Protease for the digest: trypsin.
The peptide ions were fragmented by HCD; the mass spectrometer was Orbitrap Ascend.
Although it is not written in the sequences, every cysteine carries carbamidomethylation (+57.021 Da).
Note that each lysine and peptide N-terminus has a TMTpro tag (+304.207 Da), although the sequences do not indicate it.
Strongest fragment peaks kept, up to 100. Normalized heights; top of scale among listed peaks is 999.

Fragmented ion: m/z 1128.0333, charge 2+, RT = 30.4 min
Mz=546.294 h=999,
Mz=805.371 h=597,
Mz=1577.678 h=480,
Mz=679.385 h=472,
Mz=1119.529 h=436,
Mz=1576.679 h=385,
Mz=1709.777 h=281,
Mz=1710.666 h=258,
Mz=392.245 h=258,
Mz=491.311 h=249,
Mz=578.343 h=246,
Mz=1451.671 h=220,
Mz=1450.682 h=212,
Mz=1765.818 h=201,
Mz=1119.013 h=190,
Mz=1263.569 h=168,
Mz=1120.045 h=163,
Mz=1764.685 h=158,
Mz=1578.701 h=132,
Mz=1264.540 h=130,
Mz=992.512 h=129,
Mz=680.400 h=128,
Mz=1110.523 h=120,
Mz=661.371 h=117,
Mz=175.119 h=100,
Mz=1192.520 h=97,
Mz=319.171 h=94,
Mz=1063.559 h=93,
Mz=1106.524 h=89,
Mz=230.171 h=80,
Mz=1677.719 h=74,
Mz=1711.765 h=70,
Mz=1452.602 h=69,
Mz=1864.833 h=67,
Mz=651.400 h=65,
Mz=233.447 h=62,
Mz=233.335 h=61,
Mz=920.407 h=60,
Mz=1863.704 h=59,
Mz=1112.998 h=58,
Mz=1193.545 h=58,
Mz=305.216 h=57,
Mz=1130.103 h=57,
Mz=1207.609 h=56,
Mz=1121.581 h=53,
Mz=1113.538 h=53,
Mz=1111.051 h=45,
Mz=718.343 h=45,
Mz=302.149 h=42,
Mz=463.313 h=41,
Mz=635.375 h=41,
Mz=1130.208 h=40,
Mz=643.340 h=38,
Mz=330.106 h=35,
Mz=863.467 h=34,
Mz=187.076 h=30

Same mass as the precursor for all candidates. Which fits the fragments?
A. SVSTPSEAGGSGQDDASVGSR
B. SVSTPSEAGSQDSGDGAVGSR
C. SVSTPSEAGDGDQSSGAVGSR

B, namely SVSTPSEAGSQDSGDGAVGSR.

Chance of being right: 99%
Peak annotations: 546.294 [y6]; 805.371 [y9]; 1577.678 [y17 M+1]; 679.385 [b4]; 1119.529 [precursor-NH3++]; 1576.679 [y17]; 1709.777 [b15]; 392.245 [b1]; 491.311 [b2]; 578.343 [b3]; 1450.682 [b12]; 1119.013 [precursor-H2O++]; 1263.569 [y14]; 992.512 [b7]; 661.371 [b4-H2O]; 175.119 [y1]; 1192.520 [y13]; 319.171 [y3]; 1063.559 [b8]; 1677.719 [y18]; 651.400 [a4]; 920.407 [y10]; 1207.609 [b10]; 718.343 [y8]; 302.149 [y3-NH3]; 463.313 [a2]; 863.467 [b6]